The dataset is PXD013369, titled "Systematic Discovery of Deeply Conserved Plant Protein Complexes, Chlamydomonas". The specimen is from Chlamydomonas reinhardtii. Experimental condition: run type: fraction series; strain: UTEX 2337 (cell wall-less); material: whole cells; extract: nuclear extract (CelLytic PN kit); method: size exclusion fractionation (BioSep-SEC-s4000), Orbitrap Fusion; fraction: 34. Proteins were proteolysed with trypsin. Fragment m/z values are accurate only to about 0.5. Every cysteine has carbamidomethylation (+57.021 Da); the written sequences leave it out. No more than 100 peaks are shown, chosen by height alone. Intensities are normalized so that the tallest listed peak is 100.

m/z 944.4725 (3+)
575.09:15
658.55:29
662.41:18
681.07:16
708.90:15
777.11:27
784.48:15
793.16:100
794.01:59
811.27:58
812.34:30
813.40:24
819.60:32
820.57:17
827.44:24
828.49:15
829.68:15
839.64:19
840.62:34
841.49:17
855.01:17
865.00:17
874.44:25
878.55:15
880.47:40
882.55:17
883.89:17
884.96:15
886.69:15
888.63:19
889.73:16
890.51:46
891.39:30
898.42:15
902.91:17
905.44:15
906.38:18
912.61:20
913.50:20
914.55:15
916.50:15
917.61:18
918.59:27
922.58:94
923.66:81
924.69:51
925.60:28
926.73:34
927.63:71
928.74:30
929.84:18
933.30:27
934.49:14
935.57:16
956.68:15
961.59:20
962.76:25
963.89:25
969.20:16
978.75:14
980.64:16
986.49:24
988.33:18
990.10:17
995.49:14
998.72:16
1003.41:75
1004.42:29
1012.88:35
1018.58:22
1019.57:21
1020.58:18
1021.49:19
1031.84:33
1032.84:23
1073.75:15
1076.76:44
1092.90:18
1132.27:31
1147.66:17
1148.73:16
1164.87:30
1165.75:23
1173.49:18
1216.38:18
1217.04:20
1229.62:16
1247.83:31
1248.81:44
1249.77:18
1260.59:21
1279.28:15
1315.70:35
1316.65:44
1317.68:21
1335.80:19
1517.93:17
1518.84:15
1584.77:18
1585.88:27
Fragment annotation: 819.60 -> y7 | 890.51 -> y8 +A | 961.59 -> y9 +A | 1018.58 -> y10 +G | 1147.66 -> y11 +E | 1315.70 -> y13 +PA | 1584.77 -> y16 +PAT | 793.16 -> y16++ | 1003.41 -> y20++ | 1316.65 -> y26++ | 827.44 -> b8 | 1247.83 -> b12 | 1164.87 -> b24++ | 922.58 -> b9-H2O | 708.90 -> y14++ or b14++ | 820.57 -> y7 isotope | 828.49 -> b8 isotope | 891.39 -> y8 isotope | 1148.73 -> y11 isotope
Leading candidate: QALTGVAWLPPLPATPAEGAADEAEEAR 90%
Mods: none
Formula: C125H195N33O42
Calculated mass: 2830.4137 Da
Error: -6.4 ppm
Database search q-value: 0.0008
Protein match: Uncharacterized protein (CHLRE_17g718650v5, A0A2K3CQ53)
Location: 386-413
Neutral mass: 2830.396 Da
Residues whose order the peaks leave open: Q1-A2, L3-W8, L9-L12, P13-T15, P16-A17, D22-A24, E25-R28